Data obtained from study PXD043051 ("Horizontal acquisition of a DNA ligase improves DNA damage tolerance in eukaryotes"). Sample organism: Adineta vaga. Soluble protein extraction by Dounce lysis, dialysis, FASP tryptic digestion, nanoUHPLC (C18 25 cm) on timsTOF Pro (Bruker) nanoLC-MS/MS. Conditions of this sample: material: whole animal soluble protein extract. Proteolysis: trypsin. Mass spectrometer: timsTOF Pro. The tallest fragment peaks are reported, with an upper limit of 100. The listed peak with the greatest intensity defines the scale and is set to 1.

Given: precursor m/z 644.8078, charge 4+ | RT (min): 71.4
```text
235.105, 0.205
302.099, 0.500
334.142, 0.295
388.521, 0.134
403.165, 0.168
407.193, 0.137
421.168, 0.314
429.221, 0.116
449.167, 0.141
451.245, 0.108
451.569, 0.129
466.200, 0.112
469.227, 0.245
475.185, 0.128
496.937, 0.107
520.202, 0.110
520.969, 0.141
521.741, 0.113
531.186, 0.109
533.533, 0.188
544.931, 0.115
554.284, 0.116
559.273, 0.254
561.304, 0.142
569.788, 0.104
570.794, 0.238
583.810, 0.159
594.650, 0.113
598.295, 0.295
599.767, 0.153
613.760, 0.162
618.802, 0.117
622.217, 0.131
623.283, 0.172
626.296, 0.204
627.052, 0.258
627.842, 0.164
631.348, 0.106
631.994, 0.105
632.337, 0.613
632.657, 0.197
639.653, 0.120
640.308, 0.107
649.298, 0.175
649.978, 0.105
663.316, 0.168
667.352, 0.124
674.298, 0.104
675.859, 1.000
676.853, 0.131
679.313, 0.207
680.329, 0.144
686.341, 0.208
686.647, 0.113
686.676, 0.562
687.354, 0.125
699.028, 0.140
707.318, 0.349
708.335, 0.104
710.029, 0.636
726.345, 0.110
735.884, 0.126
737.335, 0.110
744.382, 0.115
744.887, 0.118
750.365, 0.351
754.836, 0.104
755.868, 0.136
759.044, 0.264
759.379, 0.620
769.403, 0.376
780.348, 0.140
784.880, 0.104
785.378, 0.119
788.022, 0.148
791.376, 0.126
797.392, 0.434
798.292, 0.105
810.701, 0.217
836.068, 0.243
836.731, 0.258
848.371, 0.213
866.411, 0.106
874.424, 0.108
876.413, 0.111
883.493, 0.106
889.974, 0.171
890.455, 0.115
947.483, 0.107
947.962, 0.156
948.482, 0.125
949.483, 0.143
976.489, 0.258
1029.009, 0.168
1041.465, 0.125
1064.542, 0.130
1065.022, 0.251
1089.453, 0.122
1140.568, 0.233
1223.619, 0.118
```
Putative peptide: ADDFAYDKYHPIEEIHAWIDK
Probability correct: 50%
Close rivals: ADDFAYDKYHPLEEIHAWIDK [50%]
Fragment matches, taking the likeliest candidate: 675.86 y11(2+), 710.03 y17(3+), 759.38 y18(3+) M+1, 632.34 y5, 302.10 b3, 797.39 y19(3+), 769.40 y6, 334.14 internal-DFA, 598.30 y19(4+), 759.04 y18(3+), 627.05 y20(4+), 469.23 internal-PIEE, 570.79 y9(2+), 1140.57 y9, 810.70 b20(3+), 686.34 y16(3+), 889.97 y14(2+), 1029.01 y16(2+), 613.76 b10(2+), 561.30 y4, 449.17 b4, 407.19 internal-YDK, 1064.54 y17(2+), 735.88 y12-17(2+), 667.35 y11-17(2+), 1089.45 b9, 744.89 y12(2+) M+1, 744.38 y12(2+), 520.20 b5, 640.31 precursor-18(4+), 947.48 y15(2+), 631.99 y15(3+), 798.29 b7